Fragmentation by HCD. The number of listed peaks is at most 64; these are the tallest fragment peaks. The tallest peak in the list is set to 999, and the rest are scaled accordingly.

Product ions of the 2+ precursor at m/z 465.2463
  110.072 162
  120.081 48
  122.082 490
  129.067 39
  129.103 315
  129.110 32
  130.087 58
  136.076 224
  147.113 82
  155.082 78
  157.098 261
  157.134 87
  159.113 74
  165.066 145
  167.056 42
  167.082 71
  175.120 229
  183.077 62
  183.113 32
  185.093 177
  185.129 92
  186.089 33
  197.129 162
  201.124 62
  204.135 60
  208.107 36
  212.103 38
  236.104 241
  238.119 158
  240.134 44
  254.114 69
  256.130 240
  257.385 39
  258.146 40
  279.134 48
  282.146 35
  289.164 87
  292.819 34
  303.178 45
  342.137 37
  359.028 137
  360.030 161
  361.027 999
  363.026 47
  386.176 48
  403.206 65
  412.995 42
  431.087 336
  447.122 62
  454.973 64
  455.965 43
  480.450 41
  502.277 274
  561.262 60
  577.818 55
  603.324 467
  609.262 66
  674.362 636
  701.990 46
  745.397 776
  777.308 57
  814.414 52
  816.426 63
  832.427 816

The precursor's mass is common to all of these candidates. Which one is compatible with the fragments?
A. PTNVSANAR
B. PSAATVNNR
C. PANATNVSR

Option B, PSAATVNNR. Number of matched b and y ions: 2 for A, 10 for B and 2 for C.

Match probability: 99%
Annotated peaks: 157.10 a2, 167.08 b2-H2O, 175.12 y1, 183.11 int. TV-H2O, 185.09 b2, 201.12 int. TV, 238.12 b3-H2O, 256.13 b3, 289.16 y2, 386.18 y3-NH3, 403.21 y3, 502.28 y4, 603.32 y5, 674.36 y6, 745.40 y7, 814.41 y8-H2O, 832.43 y8